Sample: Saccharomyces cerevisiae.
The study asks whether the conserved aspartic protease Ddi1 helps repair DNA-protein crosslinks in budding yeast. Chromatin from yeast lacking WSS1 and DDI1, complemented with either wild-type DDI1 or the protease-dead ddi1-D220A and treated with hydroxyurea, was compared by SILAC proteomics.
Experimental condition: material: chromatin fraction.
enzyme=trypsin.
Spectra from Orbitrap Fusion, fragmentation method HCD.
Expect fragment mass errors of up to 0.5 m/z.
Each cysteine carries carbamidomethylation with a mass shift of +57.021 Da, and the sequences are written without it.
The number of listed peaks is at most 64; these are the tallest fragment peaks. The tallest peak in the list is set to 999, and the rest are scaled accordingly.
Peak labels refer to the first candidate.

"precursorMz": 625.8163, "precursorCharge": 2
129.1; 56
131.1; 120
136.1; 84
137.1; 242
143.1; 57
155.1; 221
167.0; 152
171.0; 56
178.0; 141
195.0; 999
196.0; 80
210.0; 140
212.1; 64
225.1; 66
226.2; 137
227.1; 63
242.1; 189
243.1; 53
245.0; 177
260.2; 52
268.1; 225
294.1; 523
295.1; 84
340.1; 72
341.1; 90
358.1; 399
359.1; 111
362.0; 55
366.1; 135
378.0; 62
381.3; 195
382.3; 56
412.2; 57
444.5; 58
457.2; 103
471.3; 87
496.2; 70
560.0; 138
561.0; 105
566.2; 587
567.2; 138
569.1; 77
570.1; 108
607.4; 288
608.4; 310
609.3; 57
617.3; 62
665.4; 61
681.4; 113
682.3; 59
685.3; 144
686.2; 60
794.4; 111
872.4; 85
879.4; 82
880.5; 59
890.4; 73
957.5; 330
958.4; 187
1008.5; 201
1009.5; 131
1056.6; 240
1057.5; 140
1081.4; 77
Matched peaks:
* 155.1 = y1
* 226.2 = y2
* 566.2 = y5
* 681.4 = y6
* 341.1 = y6++
* 794.4 = y7
* 957.5 = y8
* 1056.6 = y9
* 195.0 = b2
* 294.1 = b3
* 457.2 = b4
* 685.3 = b6
* 137.1 = y1-H2O
* 879.4 = b8-NH3
* 1008.5 = b9-NH3
* 167.0 = a2
* 136.1 = immonium Y
* 567.2 = y5 isotope
* 682.3 = y6 isotope
* 686.2 = b6 isotope
* 880.5 = b8-NH3 isotope
* 958.4 = y8 isotope
* 1009.5 = b9-NH3 isotope
* 1057.5 = y9 isotope
Best hit: GHVYIDPNEAK[Label:13C(6)15N(2)] - 0.98
Molecular formula: C49[13C]6H83N13[15N]2O18
Error: -0.2 ppm
Explained intensity: 54%
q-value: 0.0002
Protein: Eukaryotic translation initiation factor 3 subunit A (RPG1, P38249)
Protein positions: 680-690
Observed mass: 1249.618 Da
Order taken from the database: G1-H2, P7-E9